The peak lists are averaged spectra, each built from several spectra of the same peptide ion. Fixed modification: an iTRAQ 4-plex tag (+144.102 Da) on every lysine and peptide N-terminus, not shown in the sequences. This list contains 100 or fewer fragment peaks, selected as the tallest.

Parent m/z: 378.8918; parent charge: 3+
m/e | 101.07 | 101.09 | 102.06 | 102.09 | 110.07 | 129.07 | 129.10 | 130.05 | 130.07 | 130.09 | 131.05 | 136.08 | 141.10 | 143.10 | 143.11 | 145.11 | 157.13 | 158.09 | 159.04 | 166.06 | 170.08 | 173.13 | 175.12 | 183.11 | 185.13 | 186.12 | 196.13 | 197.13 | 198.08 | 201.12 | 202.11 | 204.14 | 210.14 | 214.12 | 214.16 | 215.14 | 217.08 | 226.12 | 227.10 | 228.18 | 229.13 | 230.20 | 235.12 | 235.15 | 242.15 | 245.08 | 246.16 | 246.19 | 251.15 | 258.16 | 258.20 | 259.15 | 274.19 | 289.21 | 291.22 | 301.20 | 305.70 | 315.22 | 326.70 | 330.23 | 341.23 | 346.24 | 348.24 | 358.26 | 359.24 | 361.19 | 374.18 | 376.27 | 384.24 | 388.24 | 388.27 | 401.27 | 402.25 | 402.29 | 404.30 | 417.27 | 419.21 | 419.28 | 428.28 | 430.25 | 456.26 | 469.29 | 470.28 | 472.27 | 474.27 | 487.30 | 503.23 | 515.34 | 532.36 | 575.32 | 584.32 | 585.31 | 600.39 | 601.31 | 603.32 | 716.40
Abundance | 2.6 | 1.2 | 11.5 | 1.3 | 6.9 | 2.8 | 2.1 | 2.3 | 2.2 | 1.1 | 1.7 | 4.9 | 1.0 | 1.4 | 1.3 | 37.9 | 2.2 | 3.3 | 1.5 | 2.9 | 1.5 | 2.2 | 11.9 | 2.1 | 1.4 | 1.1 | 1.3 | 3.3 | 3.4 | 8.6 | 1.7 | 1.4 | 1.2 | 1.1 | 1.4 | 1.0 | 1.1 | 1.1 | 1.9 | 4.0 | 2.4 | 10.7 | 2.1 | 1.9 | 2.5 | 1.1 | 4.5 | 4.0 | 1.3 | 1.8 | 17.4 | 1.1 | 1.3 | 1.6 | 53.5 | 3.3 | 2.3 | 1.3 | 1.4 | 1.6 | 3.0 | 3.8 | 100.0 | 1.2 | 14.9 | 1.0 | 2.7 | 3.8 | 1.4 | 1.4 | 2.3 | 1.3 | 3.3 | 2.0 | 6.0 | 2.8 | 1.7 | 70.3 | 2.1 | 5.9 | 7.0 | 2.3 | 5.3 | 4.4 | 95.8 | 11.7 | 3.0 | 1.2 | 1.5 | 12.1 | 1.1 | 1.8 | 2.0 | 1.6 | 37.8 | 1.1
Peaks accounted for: 291.22 is y1; 348.24 is y2; 419.28 is y3; 210.14 is y3^2; 532.36 is y4; 258.20 is b1; 359.24 is b2; 474.27 is b3; 603.32 is b4; 716.40 is b5; 274.19 is y1-NH3; 330.23 is y2-H2O; 401.27 is y3-H2O; 402.25 is y3-NH3; 515.34 is y4-NH3; 341.23 is b2-H2O; 456.26 is b3-H2O; 585.31 is b4-H2O; 230.20 is a1; 575.32 is a4; 101.07 is AG-CO internal; 129.07 is AG internal; 157.13 is IA-CO internal; 185.13 is IA internal; 217.08 is TD internal; 242.15 is IAG internal; 245.08 is DE internal; 102.06 is immonium E; 145.11 is whole tag
Proposed peptide: LTDEIAGK - high
Theoretical neutral mass: 1133.6536 Da
Share of listed intensity explained: 73%
Bonds covered: 7 of 7
Residues the ladder does not order: none

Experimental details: The sample under study is from Plasmodium falciparum. Fragmentation technique: HCD.